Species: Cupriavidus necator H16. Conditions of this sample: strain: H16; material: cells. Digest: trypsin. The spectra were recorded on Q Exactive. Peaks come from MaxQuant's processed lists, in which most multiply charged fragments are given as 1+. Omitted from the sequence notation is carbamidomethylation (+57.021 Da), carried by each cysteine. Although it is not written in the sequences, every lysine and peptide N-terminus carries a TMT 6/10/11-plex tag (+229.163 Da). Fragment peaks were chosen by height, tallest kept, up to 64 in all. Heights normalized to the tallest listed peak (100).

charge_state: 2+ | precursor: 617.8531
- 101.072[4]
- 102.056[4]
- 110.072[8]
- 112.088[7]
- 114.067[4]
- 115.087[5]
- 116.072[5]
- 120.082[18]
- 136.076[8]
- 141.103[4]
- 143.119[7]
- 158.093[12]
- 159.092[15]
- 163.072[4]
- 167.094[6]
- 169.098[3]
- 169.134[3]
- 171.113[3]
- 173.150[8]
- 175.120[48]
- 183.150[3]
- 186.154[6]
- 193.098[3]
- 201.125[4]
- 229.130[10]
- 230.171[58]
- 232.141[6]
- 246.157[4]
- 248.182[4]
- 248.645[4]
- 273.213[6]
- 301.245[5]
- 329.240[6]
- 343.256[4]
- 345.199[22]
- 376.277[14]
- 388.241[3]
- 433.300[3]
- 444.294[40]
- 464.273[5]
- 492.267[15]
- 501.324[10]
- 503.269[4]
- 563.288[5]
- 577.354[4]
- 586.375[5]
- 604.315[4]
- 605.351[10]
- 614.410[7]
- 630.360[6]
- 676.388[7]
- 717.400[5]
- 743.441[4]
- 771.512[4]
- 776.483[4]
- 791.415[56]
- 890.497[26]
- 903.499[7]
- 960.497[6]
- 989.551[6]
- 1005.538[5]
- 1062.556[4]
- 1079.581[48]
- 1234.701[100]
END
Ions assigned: y1 175.12 | y2 246.16 | y4 444.29 | y6 630.36 | y7 743.44 | b1 345.20 | b2 492.27 | b3 605.35 | b4 676.39 | b5 791.42 | b7 989.55 | y1-NH3 158.09 | y2-NH3 229.13 | a2 464.27 | a3 577.35 | precursor 1234.70 | immonium R-NH3 112.09 | immonium F 120.08 | intact tag 230.17
Sequence: DFIADVVAR, probability 99%
Error: -0.3 ppm | Share of listed intensity explained: 58% | Cleavages seen: 7 of 8 | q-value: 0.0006 | Source protein: UDP-N-acetylmuramoyl-tripeptide--D-alanyl-D-alanine ligase (murF, Q0K6M0) | Position in protein: 57-65 | Observed mass: 1233.692 Da